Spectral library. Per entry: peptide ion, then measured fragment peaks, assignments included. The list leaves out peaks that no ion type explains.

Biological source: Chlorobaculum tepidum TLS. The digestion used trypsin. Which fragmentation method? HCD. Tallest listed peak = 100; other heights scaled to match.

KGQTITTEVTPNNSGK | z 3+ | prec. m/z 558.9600
[
- 201.1227 ... 10 (int. VT)
- 212.1028 ... 5 (int. PN)
- 213.0865 ... 3 (int. TE-H2O)
- 215.1384 ... 3 (int. TI)
- 231.0964 ... 4 (int. TE)
- 291.1662 ... 10 (y3)
- 308.6558 ... 24 (y6++)
- 326.1465 ... 4 (int. PNN)
- 359.1795 ... 7 (y7++)
- 397.2170 ... 5 (b4-H2O)
- 405.2084 ... 9 (y4)
- 427.1925 ... 4 (int. TPNN)
- 502.2223 ... 6 (y5-NH3)
- 519.2505 ... 13 (y5)
- 528.3132 ... 9 (b5)
- 530.2871 ... 10 (b10++)
- 599.2806 ... 4 (y6-NH3)
- 611.3482 ... 4 (b6-H2O)
- 616.3043 ... 100 (y6)
- 629.3600 ... 11 (b6)
- 712.3976 ... 12 (b7-H2O)
- 717.3519 ... 38 (y7)
- 730.4084 ... 10 (b7)
- 816.4183 ... 15 (y8)
- 841.4402 ... 14 (b8-H2O)
- 859.4501 ... 55 (b8)
- 930.5261 ... 4 (a9)
- 945.4681 ... 7 (y9)
- 958.5208 ... 12 (b9)
]
ID confidence: secure

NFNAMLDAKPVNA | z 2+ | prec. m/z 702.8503
[
- 186.0873 ... 14 (y2-H2O)
- 187.0713 ... 12 (y2-NH3)
- 197.1285 ... 16 (int. PV)
- 200.1393 ... 22 (int. AK)
- 203.0846 ... 6 (int. AM)
- 204.0979 ... 27 (y2)
- 234.1237 ... 100 (a2)
- 245.0922 ... 20 (b2-NH3)
- 262.1186 ... 82 (b2)
- 300.1554 ... 9 (int. LDA)
- 311.1716 ... 15 (int. PVN)
- 315.1666 ... 9 (int. DAK)
- 317.1284 ... 19 (int. NAM)
- 333.1555 ... 9 (int. FNA)
- 358.1511 ... 6 (b3-H2O)
- 359.1354 ... 17 (b3-NH3)
- 360.1590 ... 18 (int. MLD)
- 376.1617 ... 42 (b3)
- 383.1931 ... 12 (y4-NH3)
- 400.2191 ... 70 (y4)
- 428.2493 ... 7 (int. LDAK)
- 430.1718 ... 12 (b4-NH3)
- 431.1958 ... 19 (int. AMLD)
- 447.1984 ... 38 (b4)
- 511.2868 ... 13 (y5-NH3)
- 528.3135 ... 23 (y5)
- 561.2130 ... 6 (b5-NH3)
- 599.3511 ... 24 (y6)
- 714.3775 ... 32 (y7)
- 827.4603 ... 29 (y8)
- 958.4999 ... 20 (y9)
- 1029.5360 ... 12 (y10)
- 1143.5792 ... 12 (y11)
]
ID confidence: secure